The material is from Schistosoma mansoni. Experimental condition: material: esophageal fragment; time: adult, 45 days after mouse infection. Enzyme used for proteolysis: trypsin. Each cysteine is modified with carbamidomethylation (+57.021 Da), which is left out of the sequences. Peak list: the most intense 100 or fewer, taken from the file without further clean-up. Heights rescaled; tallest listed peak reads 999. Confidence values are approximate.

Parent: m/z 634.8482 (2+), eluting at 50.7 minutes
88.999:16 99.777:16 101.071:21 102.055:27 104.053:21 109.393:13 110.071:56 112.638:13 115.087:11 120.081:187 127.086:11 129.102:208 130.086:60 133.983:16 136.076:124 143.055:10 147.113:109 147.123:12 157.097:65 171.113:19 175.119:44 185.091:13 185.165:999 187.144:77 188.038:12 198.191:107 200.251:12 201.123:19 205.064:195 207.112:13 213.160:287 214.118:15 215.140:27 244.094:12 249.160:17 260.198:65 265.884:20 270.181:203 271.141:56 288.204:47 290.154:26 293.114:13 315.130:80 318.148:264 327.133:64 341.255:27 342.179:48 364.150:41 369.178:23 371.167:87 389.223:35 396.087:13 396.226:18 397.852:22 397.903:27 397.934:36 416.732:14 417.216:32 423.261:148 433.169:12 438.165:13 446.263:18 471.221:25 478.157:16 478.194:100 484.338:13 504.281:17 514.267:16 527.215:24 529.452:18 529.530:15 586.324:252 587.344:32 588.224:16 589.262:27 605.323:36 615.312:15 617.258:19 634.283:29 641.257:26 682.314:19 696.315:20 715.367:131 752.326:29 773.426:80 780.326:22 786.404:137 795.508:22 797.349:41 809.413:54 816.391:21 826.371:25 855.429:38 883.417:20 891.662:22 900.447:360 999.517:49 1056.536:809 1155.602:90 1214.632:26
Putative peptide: IVGVNAEYYLK
Probability: 0.99
Modifications: none; Chemical formula: C60H93N13O17; Mass error: +0.5 ppm; Share of listed intensity explained: 65%; Backbone bonds with an ion: 10 of 10; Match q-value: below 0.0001; From protein: rRNA 2'-O-methyltransferase fibrillarin (A0A3Q0KF71); Taxon: Schistosoma mansoni; Measured neutral mass: 1267.682 Da
Fragment ions:
- 102.055: imm E
- 129.102: y1-18
- 130.086: y1-17
- 136.076: imm Y
- 147.113: y1
- 157.097: int. VG
- 185.165: a2
- 213.160: b2
- 214.118: int. VN
- 260.198: y2
- 270.181: b3
- 271.141: int. GVN
- 293.114: int. EY
- 315.130: int. NAE
- 327.133: int. YY
- 342.179: int. GVNA
- 364.150: int. AEY
- 423.261: y3
- 478.194: int. NAEY
- 527.215: int. AEYY
- 586.324: y4
- 715.367: y5
- 786.404: y6
- 883.417: y7-17
- 900.447: y7
- 999.517: y8
- 1056.536: y9
- 1155.602: y10